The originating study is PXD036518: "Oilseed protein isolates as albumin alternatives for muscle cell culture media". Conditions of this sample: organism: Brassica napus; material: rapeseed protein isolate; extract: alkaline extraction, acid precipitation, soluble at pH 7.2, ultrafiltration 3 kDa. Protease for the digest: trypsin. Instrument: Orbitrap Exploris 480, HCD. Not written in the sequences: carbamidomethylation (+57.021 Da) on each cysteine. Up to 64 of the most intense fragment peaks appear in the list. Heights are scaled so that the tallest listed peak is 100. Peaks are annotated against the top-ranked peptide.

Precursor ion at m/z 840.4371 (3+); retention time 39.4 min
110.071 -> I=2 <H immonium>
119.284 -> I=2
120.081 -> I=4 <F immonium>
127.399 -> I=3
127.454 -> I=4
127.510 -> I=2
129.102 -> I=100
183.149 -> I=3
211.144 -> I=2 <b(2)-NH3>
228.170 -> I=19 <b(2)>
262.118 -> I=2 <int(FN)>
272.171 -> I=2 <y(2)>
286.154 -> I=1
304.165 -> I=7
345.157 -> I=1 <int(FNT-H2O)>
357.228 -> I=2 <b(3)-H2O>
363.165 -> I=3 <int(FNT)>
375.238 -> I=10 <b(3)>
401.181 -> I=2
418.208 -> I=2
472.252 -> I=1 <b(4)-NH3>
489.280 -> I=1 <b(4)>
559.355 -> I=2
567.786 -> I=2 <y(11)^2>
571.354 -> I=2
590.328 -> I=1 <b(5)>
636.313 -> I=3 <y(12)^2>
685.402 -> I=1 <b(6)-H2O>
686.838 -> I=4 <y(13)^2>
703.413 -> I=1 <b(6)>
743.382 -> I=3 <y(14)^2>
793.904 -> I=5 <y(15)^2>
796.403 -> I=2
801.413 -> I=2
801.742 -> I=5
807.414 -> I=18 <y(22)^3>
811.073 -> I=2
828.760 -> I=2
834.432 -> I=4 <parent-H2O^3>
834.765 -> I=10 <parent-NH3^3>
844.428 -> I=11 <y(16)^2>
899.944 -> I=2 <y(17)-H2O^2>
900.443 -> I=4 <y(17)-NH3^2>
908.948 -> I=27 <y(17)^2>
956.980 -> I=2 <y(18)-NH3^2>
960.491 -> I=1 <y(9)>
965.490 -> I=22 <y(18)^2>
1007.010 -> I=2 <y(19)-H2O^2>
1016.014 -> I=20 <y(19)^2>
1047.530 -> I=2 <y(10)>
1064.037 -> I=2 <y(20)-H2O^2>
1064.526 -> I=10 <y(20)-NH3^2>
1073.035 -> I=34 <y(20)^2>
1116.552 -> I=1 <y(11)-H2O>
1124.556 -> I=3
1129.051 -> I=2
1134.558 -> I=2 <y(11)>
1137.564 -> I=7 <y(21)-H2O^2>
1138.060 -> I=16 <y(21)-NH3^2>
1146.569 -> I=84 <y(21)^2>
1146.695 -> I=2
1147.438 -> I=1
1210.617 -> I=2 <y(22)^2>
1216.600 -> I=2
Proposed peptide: VKFNTIETTLTHSSGPASYGRPR - 99%
Molecular formula: C110H175N33O35
Calculated mass: 2518.2928 Da
Error: -1.3 ppm
Observed mass: 2518.289 Da